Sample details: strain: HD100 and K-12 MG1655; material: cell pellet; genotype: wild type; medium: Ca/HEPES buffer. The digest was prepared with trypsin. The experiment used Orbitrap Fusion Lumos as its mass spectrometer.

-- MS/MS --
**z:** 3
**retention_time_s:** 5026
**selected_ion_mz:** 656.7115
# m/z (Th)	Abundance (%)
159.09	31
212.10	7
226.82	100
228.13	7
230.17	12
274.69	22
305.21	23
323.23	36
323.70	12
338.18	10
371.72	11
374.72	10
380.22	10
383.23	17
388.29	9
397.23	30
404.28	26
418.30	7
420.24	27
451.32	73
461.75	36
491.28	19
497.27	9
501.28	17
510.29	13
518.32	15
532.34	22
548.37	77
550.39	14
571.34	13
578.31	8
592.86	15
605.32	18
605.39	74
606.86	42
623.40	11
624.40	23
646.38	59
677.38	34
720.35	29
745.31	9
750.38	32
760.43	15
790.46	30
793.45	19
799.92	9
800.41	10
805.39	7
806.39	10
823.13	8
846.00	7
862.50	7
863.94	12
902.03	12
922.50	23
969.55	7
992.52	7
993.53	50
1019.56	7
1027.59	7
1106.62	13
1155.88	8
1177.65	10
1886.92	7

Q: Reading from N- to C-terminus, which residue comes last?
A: Lysine (K).

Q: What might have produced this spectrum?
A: (+304.21)-VQNFEALAWGPK(+304.21)
P(correct): 99%

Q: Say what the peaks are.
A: 159.09 imm(W), 274.69 y2^2, 305.21 tag ion, 404.28 b1, 451.32 y1, 532.34 b2, 548.37 y2, 605.39 y3, 646.38 b3, 793.45 b4, 862.50 y5, 922.50 b5, 993.53 b6, 1106.62 b7, 1177.65 b8

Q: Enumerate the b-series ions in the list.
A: b1, b2, b3, b4, b5, b6, b7 and b8.

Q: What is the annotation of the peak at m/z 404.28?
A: The peak at m/z 404.28 belongs to b1, i.e. the first residue (V), charge 1+.